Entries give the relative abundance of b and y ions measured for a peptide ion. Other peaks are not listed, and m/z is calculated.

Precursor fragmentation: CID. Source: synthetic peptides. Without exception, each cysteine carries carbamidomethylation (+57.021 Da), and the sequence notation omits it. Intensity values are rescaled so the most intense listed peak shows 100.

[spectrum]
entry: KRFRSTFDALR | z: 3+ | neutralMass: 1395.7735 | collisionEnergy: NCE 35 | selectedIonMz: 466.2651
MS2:
143.105 | 1 b2 2+
175.119 | 16 y1
180.124 | 1 y3 2+
216.640 | 1 b3 2+
237.637 | 1 y4 2+
285.203 | 2 b2
288.203 | 2 y2
294.690 | 6 b4 2+
338.206 | 2 b5 2+
359.240 | 54 y3
388.730 | 1 b6 2+
405.211 | 1 y7 2+
432.272 | 5 b3
474.267 | 12 y4
519.778 | 100 b8 2+
555.296 | 28 b9 2+
556.796 | 13 y9 2+
588.373 | 2 b4
611.838 | 23 b10 2+
621.336 | 18 y5
634.847 | 3 y10 2+
675.405 | 1 b5
722.383 | 5 y6
776.453 | 1 b6
809.415 | 6 y7
923.521 | 1 b7
965.516 | 1 y8
1109.585 | 1 b9
1222.669 | 1 b10

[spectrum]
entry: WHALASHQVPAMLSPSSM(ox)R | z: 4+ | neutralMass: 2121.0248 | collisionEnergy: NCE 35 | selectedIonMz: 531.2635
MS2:
175.119 | 6 y1
198.095 | 2 b3 2+
205.097 | 1 y3 2+
268.470 | 2 b7 3+
290.156 | 1 b5 2+
297.139 | 55 y5 2+
311.156 | 1 b8 3+
322.154 | 1 y2
324.146 | 3 b2
340.655 | 27 y6 2+
344.179 | 1 b9 3+
376.530 | 2 b10 3+
395.183 | 2 b3
397.197 | 7 y7 2+
400.209 | 4 b11 3+
402.201 | 3 b7 2+
409.186 | 4 y3
443.889 | 4 b12 3+
466.230 | 3 b8 2+
481.584 | 21 b13 3+
486.239 | 5 y13 3+
496.218 | 17 y4
498.236 | 8 y9 2+
508.267 | 18 b4
510.594 | 100 b14 3+
515.250 | 13 y14 3+
515.765 | 13 b9 2+
538.929 | 1 y15 3+
542.945 | 1 b15 3+
546.762 | 3 y10 2+
564.291 | 1 b10 2+
571.956 | 1 b16 3+
579.304 | 4 b5
593.271 | 63 y5
596.297 | 6 y11 2+
599.809 | 11 b11 2+
600.303 | 8 y17 3+
645.989 | 2 y18 3+
649.978 | 2 b18 3+
660.326 | 3 y12 2+
665.330 | 45 b12 2+
666.336 | 17 b6
680.303 | 16 y6
721.872 | 55 b13 2+
765.388 | 48 b14 2+
772.371 | 1 y14 2+
793.387 | 5 y7
803.395 | 2 b7
857.430 | 1 b16 2+
864.432 | 1 y16 2+
924.428 | 1 y8
931.453 | 1 b8
1030.522 | 2 b9
1191.586 | 1 y11
1198.612 | 1 b11
1329.652 | 1 b12

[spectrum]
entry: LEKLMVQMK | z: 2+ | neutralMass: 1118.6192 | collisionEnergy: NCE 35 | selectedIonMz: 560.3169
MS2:
243.134 | 19 b2
253.144 | 1 y4 2+
278.153 | 10 y2
308.180 | 1 b5 2+
371.229 | 11 b3
375.206 | 5 y6 2+
406.212 | 13 y3
439.254 | 100 y7 2+
484.313 | 44 b4
487.264 | 12 b8 2+
503.775 | 29 y8 2+
505.280 | 30 y4
615.353 | 15 b5
636.321 | 69 y5
714.422 | 20 b6
749.405 | 100 y6
842.480 | 12 b7
877.500 | 56 y7
973.521 | 25 b8
1006.542 | 3 y8

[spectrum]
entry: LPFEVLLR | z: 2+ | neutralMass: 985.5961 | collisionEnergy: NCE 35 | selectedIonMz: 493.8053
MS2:
175.119 | 2 y1
211.144 | 7 b2
288.203 | 5 y2
315.203 | 1 y5 2+
358.213 | 8 b3
388.737 | 13 y6 2+
401.287 | 11 y3
437.263 | 100 y7 2+
487.255 | 4 b4
500.355 | 20 y4
586.324 | 4 b5
629.398 | 17 y5
699.408 | 3 b6
776.466 | 40 y6
812.492 | 2 b7
873.519 | 8 y7

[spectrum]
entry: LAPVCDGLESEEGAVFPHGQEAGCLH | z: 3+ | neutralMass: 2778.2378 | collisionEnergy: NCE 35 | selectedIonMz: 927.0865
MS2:
269.161 | 1 y2
279.129 | 1 y5 2+
343.650 | 4 y6 2+
381.250 | 17 b4
429.191 | 6 y3
436.190 | 7 y8 2+
486.213 | 25 y4
504.719 | 50 y9 2+
541.280 | 23 b5
553.246 | 73 y10 2+
557.250 | 23 y5
626.780 | 90 y11 2+
656.307 | 27 b6
676.314 | 32 y12 2+
686.293 | 52 y6
711.833 | 6 y13 2+
713.329 | 20 b7
740.344 | 84 y14 2+
804.865 | 60 y15 2+
814.351 | 29 y7
826.413 | 57 b8
869.386 | 47 y16 2+
871.373 | 81 y8
912.902 | 100 y17 2+
954.943 | 2 b18 2+
955.455 | 28 b9
983.454 | 5 b19 2+
1008.432 | 19 y9
1033.965 | 16 y19 2+
1042.487 | 9 b10
1047.484 | 5 b20 2+
1105.484 | 72 y10
1112.005 | 16 b21 2+
1119.990 | 85 y21 2+
1171.530 | 10 b11
1176.034 | 4 b23 2+
1252.553 | 35 y11
1256.049 | 10 b24 2+
1300.573 | 46 b12
1312.591 | 30 b25 2+
1333.584 | 5 y25 2+
1351.621 | 1 y12
1357.594 | 7 b13
1422.658 | 5 y13
1428.631 | 2 b14
1479.680 | 3 y14
1527.700 | 25 b15
1608.722 | 7 y15
1674.768 | 14 b16

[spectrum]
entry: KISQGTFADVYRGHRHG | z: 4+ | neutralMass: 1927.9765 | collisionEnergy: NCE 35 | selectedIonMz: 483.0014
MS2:
165.113 | 1 b3 2+
169.424 | 1 y4 3+
185.103 | 1 y3 2+
188.431 | 1 y5 3+
213.098 | 1 y2
229.142 | 1 b4 2+
240.465 | 1 y6 3+
242.186 | 2 b2
257.653 | 1 b5 2+
282.143 | 1 y5 2+
308.177 | 4 b6 2+
327.842 | 2 y8 3+
329.218 | 2 b3
360.194 | 2 y6 2+
366.185 | 6 y9 3+
369.199 | 1 y3
381.711 | 2 b7 2+
389.864 | 15 y10 3+
417.229 | 3 b8 2+
438.887 | 21 y11 3+
441.726 | 14 y7 2+
456.242 | 3 b12 3+
457.277 | 4 b4
472.569 | 3 y12 3+
474.743 | 100 b9 2+
491.260 | 15 y8 2+
491.576 | 15 y13 3+
506.258 | 1 y4
514.298 | 3 b5
520.935 | 1 b14 3+
524.277 | 1 b10 2+
534.262 | 1 y14 3+
548.773 | 35 y9 2+
563.273 | 5 y15 3+
563.280 | 5 y5
584.292 | 34 y10 2+
600.968 | 12 y16 3+
615.346 | 7 b6
657.826 | 26 y11 2+
708.350 | 3 y12 2+
712.370 | 1 b13 2+
719.381 | 1 y6
736.861 | 2 y13 2+
762.414 | 5 b7
800.890 | 1 y14 2+
833.452 | 1 b8
844.406 | 1 y15 2+
882.444 | 1 y7
948.479 | 1 b9
981.513 | 1 y8
1096.540 | 1 y9

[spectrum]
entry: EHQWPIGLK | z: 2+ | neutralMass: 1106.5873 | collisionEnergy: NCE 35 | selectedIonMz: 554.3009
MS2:
260.197 | 1 y2
264.181 | 1 y5 2+
267.109 | 31 b2
317.218 | 18 y3
339.653 | 1 b5 2+
357.221 | 1 y6 2+
395.167 | 22 b3
396.195 | 3 b6 2+
421.250 | 3 y7 2+
424.706 | 1 b7 2+
430.302 | 3 y4
481.248 | 1 b8 2+
489.780 | 28 y8 2+
527.355 | 100 y5
581.247 | 8 b4
678.299 | 1 b5
713.434 | 99 y6
791.383 | 4 b6
841.493 | 91 y7
848.405 | 1 b7
961.489 | 7 b8
978.552 | 1 y8